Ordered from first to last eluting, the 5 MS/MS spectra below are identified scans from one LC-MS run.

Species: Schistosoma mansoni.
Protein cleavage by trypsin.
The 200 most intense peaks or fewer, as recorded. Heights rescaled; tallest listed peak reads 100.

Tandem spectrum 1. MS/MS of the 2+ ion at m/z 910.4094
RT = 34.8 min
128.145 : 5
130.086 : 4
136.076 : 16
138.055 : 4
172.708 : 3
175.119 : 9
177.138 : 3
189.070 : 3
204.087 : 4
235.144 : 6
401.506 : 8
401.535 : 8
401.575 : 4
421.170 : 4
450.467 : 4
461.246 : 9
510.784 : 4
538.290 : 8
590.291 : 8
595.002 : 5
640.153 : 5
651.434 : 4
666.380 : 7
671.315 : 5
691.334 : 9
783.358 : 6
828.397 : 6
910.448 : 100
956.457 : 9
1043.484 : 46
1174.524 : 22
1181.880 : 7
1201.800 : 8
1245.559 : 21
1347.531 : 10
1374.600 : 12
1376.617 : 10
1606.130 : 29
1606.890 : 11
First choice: GMGSLEAMSQHTESQAR (prob. 99%)
Mods: none | Monoisotopic mass: 1818.7989 Da | Matched intensity: 35%
Fragment ions: 175.119 y1 | 189.070 b2 | 461.246 y4 | 590.291 y5 | 691.334 y6 | 828.397 y7 | 956.457 y8 | 1043.484 y9 | 1174.524 y10 | 1245.559 y11 | 1374.600 y12

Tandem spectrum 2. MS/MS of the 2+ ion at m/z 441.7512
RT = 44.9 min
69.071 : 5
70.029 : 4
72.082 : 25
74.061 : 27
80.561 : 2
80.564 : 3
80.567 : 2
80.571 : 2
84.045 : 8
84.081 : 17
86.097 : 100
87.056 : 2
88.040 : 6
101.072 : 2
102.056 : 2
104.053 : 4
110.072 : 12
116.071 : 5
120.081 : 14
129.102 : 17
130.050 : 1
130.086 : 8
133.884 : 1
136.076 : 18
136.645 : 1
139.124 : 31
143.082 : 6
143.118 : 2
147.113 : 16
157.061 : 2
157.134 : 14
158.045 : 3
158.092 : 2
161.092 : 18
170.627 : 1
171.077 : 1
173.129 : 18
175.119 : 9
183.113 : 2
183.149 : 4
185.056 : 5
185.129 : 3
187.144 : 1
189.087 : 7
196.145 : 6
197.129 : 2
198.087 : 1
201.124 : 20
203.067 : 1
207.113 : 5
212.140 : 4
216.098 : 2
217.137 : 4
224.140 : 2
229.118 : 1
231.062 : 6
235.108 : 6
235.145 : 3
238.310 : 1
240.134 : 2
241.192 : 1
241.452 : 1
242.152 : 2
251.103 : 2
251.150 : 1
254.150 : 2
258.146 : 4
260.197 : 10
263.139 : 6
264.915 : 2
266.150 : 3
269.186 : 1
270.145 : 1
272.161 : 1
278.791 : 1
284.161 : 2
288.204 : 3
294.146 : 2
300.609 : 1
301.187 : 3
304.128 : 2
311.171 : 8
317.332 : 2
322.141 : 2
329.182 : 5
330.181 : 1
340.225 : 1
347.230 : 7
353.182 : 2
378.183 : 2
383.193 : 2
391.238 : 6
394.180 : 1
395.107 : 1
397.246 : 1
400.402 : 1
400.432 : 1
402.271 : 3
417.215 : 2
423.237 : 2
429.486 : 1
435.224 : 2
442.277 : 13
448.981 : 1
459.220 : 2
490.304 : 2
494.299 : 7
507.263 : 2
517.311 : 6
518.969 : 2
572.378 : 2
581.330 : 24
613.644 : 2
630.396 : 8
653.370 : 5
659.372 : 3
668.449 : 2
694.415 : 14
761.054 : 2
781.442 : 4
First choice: TSISFSLK (prob. 99%)
Mods: none | Monoisotopic mass: 881.4858 Da | Matched intensity: 42%
Fragment ions: 74.061 a1 | 84.081 imm. K-NH3 | 86.097 imm. L/I | 120.081 imm. F | 129.102 y1-H2O | 130.086 y1-NH3 | 147.113 y1 | 161.092 a2 | 171.077 b2-H2O | 189.087 b2 | 260.197 y2 | 284.161 b3-H2O | 304.128 SFS-H2O internal | 322.141 SFS internal | 347.230 y3 | 435.224 SISF internal | 494.299 y4 | 581.330 y5 | 694.415 y6 | 781.442 y7

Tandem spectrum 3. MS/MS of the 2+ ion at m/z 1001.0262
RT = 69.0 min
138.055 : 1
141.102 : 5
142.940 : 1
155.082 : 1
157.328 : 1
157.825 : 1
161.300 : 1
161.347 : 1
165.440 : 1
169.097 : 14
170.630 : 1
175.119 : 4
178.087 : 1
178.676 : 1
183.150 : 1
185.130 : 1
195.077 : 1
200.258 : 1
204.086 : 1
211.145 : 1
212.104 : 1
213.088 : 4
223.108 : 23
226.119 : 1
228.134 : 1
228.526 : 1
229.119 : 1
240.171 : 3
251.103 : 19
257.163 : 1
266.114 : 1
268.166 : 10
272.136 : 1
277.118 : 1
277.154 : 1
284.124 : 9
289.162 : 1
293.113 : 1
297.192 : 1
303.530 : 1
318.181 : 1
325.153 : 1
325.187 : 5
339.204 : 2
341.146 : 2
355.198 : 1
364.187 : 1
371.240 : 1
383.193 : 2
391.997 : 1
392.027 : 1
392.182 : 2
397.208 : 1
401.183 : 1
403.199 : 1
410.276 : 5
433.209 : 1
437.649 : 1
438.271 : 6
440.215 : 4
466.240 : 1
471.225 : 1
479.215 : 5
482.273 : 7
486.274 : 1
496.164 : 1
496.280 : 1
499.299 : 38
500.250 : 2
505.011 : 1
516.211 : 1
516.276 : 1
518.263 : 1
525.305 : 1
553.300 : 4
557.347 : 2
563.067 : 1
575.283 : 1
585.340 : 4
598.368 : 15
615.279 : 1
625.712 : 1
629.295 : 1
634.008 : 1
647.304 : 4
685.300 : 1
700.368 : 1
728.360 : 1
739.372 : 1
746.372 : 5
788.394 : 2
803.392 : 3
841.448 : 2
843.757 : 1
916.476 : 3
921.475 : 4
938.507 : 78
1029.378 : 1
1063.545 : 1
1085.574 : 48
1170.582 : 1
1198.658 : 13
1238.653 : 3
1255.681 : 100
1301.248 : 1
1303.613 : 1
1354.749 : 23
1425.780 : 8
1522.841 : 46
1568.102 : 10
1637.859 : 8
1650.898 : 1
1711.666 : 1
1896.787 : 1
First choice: SYIDPAVGLFPNEVPLNR (prob. 99%)
Mods: none | Monoisotopic mass: 2000.0367 Da | Matched intensity: 88%
Fragment ions: 141.102 PA-CO internal | 169.097 PA internal | 175.119 y1 | 183.150 PL-CO internal | 211.145 PL internal | 212.104 PN internal | 213.088 DP internal | 223.108 a2 | 228.134 LN internal | 229.119 ID internal | 251.103 b2 | 268.166 PAV internal | 272.136 y2-NH3 | 277.154 YI internal | 284.124 DPA internal | 289.162 y2 | 318.181 GLF internal | 325.187 PLN internal | 341.146 PNE internal | 364.187 b3 | 383.193 DPAV internal | 392.182 YID internal | 397.208 IDPA internal | 438.271 PAVGL internal | 440.215 PNEV internal | 479.215 b4 | 482.273 y4-NH3 | 499.299 y4 | 585.340 PAVGLF internal | 598.368 y5 | 629.295 b6-H2O | 647.304 b6 | 728.360 b7-H2O | 746.372 b7 | 803.392 b8 | 841.448 y7 | 916.476 b9 | 921.475 y8-NH3 | 938.507 y8 | 1063.545 b10 | 1085.574 y9 | 1198.658 y10 | 1238.653 y11-NH3 | 1255.681 y11 | 1354.749 y12 | 1425.780 y13 | 1522.841 y14 | 1637.859 y15

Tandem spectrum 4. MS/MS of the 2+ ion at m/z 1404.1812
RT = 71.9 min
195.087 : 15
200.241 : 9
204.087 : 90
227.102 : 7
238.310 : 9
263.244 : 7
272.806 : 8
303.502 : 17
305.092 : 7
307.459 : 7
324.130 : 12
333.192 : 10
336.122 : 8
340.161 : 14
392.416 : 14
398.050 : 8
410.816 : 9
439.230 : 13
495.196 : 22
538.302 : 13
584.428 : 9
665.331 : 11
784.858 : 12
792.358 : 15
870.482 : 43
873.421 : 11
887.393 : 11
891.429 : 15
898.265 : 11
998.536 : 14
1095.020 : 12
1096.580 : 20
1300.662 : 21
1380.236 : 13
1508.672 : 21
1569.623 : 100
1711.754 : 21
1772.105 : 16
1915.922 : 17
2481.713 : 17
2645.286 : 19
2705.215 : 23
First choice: GHEGNPLSVLC[Carbamidomethyl]EVDGFPEPNQVVWK (prob. 90%)
Mods: carbamidomethylation on C11 | Monoisotopic mass: 2806.3385 Da | Matched intensity: 31%
Fragment ions: 195.087 b2 | 324.130 b3 | 333.192 y2 | 340.161 PNQ internal | 439.230 PNQV internal | 495.196 b5 | 792.358 b8 | 870.482 y7 | 873.421 b9-H2O | 891.429 b9 | 1096.580 y9 | 1300.662 y11 | 1711.754 b16

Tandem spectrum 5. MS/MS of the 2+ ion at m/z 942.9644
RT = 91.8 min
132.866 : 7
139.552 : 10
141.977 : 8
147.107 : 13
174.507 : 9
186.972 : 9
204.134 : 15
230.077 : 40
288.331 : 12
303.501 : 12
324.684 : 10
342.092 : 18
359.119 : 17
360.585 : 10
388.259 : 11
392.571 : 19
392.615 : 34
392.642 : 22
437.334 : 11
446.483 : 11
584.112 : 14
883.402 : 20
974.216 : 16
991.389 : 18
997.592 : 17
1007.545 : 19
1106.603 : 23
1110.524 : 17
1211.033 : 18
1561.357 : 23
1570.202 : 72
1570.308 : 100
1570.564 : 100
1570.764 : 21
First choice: DNEFSSVVSDLVFELGK (prob. 90%)
Mods: none | Monoisotopic mass: 1883.9153 Da | Matched intensity: 17%
Fragment ions: 204.134 y2 | 230.077 b2 | 342.092 b3-NH3 | 359.119 b3 | 1007.545 y9 | 1106.603 y10